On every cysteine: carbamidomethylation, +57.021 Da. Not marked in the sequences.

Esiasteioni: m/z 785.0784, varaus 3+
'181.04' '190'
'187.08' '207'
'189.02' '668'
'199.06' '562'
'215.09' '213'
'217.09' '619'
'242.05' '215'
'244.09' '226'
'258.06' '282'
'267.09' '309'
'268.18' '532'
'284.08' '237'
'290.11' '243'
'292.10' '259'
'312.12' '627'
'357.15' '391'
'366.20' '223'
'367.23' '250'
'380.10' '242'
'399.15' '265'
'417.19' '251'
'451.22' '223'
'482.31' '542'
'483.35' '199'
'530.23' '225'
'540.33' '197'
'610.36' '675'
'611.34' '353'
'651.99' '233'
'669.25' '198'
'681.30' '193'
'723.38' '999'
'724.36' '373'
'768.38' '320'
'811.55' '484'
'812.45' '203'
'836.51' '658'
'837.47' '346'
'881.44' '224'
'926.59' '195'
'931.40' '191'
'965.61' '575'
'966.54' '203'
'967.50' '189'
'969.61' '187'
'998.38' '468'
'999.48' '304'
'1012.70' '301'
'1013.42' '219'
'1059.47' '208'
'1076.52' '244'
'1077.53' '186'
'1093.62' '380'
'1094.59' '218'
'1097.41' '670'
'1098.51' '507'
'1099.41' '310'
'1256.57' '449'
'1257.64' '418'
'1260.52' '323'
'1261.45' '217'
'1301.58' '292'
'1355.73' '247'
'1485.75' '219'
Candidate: DTLSMAIHEVYQELIQDVLK[Label:13C(6)15N(2)], 99%
Precursor mass error: +0.3 ppm
Share of listed intensity explained: 68%
Backbone bonds with an ion: 14 of 19
Protein match: Differentially expressed in FDCP 6 homolog (DEF6, Q9H4E7)
Taxon: Homo sapiens
Neutral mass: 2352.213 Da
Order not fixed by the main ion series: D1-T2, M5-I7, H8-E9, L19-K20
Fragment assignments:
189.02  a2
199.06  b2-18
217.09  b2
268.18  y2
312.12  b3-18
367.23  y3
399.15  b4-18
417.19  b4
482.31  y4
483.35  y4 iso1
530.23  b5-18
540.33  b10-18(2+)
610.36  y5
611.34  y5 iso1
723.38  y6
724.36  y6 iso1
811.55  y13(2+)
836.51  y7
837.47  y7 iso1
965.61  y8
966.54  y8 iso1
998.38  b9
999.48  b9 iso1
1012.70  y17(2+)
1076.52  y9-17
1077.53  y9-17 iso1
1093.62  y9
1094.59  y9 iso1
1097.41  b10
1098.51  b10 iso1
1256.57  y10
1257.64  y10 iso1
1260.52  b11
1261.45  b11 iso1
1355.73  y11

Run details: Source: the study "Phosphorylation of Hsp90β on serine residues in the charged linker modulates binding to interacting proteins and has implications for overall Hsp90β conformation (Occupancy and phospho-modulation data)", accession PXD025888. Material from Homo sapiens was analysed. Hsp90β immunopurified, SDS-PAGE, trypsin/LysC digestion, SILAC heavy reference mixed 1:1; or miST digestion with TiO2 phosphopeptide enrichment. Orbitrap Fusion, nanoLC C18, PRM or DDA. Measured on Orbitrap Fusion. Fragment masses are of low resolution, good to about 0.5 m/z.